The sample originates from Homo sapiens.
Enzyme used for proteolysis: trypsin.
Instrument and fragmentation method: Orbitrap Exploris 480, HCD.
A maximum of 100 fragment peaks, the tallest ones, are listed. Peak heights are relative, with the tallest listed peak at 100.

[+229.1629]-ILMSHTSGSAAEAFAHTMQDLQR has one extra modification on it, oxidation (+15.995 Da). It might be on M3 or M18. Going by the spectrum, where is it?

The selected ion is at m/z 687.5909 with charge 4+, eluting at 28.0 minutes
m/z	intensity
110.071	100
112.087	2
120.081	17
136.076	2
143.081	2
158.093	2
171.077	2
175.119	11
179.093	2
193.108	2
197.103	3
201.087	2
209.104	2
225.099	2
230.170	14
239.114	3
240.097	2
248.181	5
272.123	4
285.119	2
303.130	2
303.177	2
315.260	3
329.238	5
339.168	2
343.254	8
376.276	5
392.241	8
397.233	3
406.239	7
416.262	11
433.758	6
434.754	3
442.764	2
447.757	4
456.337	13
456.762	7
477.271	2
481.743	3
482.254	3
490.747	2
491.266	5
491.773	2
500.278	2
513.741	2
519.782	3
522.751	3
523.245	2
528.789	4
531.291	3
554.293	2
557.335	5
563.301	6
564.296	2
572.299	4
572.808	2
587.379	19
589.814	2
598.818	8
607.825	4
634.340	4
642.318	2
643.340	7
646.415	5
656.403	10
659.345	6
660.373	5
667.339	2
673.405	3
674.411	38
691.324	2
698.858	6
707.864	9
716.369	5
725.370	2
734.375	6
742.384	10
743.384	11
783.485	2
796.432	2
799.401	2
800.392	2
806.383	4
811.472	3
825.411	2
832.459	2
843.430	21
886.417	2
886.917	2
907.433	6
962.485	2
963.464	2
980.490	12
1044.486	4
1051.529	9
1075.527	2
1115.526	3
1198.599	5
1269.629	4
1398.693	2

The signal assigned to b3+ at 587.379, b4+ at 674.411 and b13++ at 743.384 is compatible with M18 and not with M3. The modification lies on M18, hence [+229.1629]-ILMSHTSGSAAEAFAHTM[+15.9949]QDLQR.

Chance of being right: 99%
Peak identities: 175.119 -> y1+ +R, 303.177 -> y2+ +Q, 416.262 -> y3+ +L, 531.291 -> y4+ +D, 659.345 -> y5+ +Q, 806.383 -> y6+ +M[+15.9949], 907.433 -> y7+ +T, 1044.486 -> y8+ +H, 522.751 -> y8++, 1115.526 -> y9+ +A, 343.254 -> b1+ +[+229.1629]-I, 456.337 -> b2+ +L, 587.379 -> b3+ +M, 674.411 -> b4+ +S, 811.472 -> b5+ +H, 406.239 -> b5++, 456.762 -> b6++ +T, 500.278 -> b7++ +S, 528.789 -> b8++ +G, 572.299 -> b9++ +S, 607.825 -> b10++ +A, 643.340 -> b11++ +A, 707.864 -> b12++ +E, 743.384 -> b13++ +A, 158.093 -> y1-NH3+, 642.318 -> y5-NH3+, 742.384 -> y6-CH4SO+, 980.490 -> y8-CH4SO+, 490.747 -> y8-CH4SO++, 513.741 -> y8-H2O++, 1051.529 -> y9-CH4SO+, 1198.599 -> y10-CH4SO+, 1269.629 -> y11-CH4SO+, 656.403 -> b4-H2O+, 397.233 -> b5-H2O++, 447.757 -> b6-H2O++, 519.782 -> b8-H2O++, 563.301 -> b9-H2O++, 598.818 -> b10-H2O++, 634.340 -> b11-H2O++, 698.858 -> b12-H2O++, 734.375 -> b13-H2O++, 843.430 -> b15-H2O++, 962.485 -> b17-H2O++, 315.260 -> a1+, 646.415 -> a4+, 143.081 -> int. AA, 197.103 -> int. SH-CO, 201.087 -> int. AE, 209.104 -> int. AH, 225.099 -> int. SH, 239.114 -> int. HT, 272.123 -> int. AAE, 303.130 -> int. SGSA, 110.071 -> H immonium, 112.087 -> R-NH3 immonium, 120.081 -> F immonium, 230.170 -> cleaved tag